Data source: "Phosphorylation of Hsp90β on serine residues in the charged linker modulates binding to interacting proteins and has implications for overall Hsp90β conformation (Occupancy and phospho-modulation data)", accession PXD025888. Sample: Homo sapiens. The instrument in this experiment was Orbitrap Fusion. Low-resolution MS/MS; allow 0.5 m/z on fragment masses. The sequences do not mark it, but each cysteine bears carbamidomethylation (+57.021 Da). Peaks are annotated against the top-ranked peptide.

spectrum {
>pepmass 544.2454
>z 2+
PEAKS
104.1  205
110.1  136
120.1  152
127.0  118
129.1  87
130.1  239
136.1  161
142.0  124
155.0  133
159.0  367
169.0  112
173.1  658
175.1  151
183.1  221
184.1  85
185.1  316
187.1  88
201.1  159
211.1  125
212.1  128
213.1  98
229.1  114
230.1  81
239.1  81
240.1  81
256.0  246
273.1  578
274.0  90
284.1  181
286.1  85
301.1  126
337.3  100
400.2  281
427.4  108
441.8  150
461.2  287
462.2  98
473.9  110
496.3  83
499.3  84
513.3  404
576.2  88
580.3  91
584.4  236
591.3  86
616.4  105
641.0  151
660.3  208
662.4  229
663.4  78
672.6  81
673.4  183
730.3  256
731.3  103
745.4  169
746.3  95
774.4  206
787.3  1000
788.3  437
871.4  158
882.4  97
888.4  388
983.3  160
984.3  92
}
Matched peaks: y1 at 185.1, y3 at 461.2, y4 at 576.2, y5 at 673.4, y5²⁺ at 337.3, y6 at 730.3, y7 at 787.3, b2 at 301.1, b7 at 774.4, b2-NH3 at 284.1, a2 at 273.1, immonium F at 120.1, immonium W at 159.0, y3 M+1 at 462.2, y6 M+1 at 731.3, y7 M+1 at 788.3
Ranked matches:
* NWGGPDFER[+10.0083] [99%]
Precursor mass error: +0.4 ppm
Protein: Coiled-coil domain-containing protein 9 (CCDC9, Q9Y3X0)
Observed mass: 1086.476 Da
Order taken from the database: N1-W2